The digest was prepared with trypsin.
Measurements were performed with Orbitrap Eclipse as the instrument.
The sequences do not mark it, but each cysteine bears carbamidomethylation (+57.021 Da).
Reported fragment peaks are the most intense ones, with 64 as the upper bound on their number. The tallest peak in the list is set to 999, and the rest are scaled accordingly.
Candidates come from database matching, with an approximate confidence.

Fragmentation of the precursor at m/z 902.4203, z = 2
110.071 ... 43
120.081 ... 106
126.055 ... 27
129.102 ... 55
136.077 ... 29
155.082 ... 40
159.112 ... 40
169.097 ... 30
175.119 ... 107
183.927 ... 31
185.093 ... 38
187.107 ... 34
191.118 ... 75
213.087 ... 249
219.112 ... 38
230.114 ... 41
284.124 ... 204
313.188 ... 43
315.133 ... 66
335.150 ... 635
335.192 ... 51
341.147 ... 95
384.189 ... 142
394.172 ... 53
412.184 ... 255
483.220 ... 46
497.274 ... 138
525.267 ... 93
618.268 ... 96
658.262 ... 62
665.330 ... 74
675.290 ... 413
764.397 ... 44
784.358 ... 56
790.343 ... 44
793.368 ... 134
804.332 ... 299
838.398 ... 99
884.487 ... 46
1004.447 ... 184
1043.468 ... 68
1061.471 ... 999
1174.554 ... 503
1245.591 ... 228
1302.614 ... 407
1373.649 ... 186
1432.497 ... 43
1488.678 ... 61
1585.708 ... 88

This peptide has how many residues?
It contains 18 residues.

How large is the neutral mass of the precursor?
Computed: 1802.826 Da. Method: (m/z − 1.00728) × 2.

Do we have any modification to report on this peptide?
No, none.

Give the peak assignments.
imm F 120.08
int. GP 155.08
int. AP 169.10
y_1 175.12
int. PD-CO 185.09
a_2 191.12
int. PD 213.09
b_2 219.11
int. APD 284.12
int. AGAL 313.19
int. DAGA 315.13
y_2 335.15
int. PDAG 341.15
int. PDAGA 412.18
int. PDAGAL 525.27
y_5 618.27
y_6-NH3 658.26
y_6 675.29
y_16-H2O²⁺ 784.36
y_16²⁺ 793.37
y_7 804.33
y_9 1004.45
y_10-H2O 1043.47
y_10 1061.47
y_11 1174.55
y_12 1245.59
y_13 1302.61
y_14 1373.65
y_15 1488.68

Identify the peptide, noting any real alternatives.
1. FAPDAGALGTVEGPADCR (confidence 0.99)

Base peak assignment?
The ion y_10 accounts for m/z 1061.471: the last 10 residues (GTVEGPADCR), charge 1+.